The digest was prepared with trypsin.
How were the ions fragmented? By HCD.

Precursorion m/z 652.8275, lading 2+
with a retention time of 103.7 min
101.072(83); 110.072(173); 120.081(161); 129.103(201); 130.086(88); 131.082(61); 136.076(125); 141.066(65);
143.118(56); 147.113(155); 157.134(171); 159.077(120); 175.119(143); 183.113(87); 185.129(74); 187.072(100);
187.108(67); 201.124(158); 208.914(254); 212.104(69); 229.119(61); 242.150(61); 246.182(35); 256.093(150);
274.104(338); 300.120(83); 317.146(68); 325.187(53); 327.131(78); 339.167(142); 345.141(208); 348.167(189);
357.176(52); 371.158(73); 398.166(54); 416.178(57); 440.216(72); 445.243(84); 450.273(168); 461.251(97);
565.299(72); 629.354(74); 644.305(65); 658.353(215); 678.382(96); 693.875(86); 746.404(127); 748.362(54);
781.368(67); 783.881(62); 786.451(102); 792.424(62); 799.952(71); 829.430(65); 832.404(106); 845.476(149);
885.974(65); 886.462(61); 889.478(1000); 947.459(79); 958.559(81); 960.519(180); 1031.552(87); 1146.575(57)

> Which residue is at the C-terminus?
Lysine (K).

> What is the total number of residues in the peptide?
13 residues in total.

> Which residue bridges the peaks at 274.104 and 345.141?
Peak-to-peak difference 71.037; matches alanine (A), residue mass 71.037.

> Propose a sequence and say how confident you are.
ASDAAPNLDGFVK, confident, 99%

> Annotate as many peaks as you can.
120.081 = imm(F) | 129.103 = y1-H2O | 130.086 = y1-NH3 | 131.082 = a2 | 141.066 = b2-H2O | 147.113 = y1 | 159.077 = b2 | 187.072 = int DA | 201.124 = int LD-CO | 212.104 = int PN | 229.119 = int LD | 246.182 = y2 | 256.093 = b3-H2O | 274.104 = b3 | 317.146 = a4 | 325.187 = int PNL | 327.131 = b4-H2O | 345.141 = b4 | 398.166 = b5-H2O | 416.178 = b5 | 440.216 = int PNLD | 445.243 = y8++ | 450.273 = y4 | 565.299 = y5 | 644.305 = int PNLDGF | 678.382 = y6 | 792.424 = y7 | 889.478 = y8 | 960.519 = y9 | 1031.552 = y10 | 1146.575 = y11

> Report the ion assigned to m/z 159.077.
The ion b2 accounts for m/z 159.077: the first 2 residues (AS), charge 1+.

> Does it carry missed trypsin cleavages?
No missed cleavages.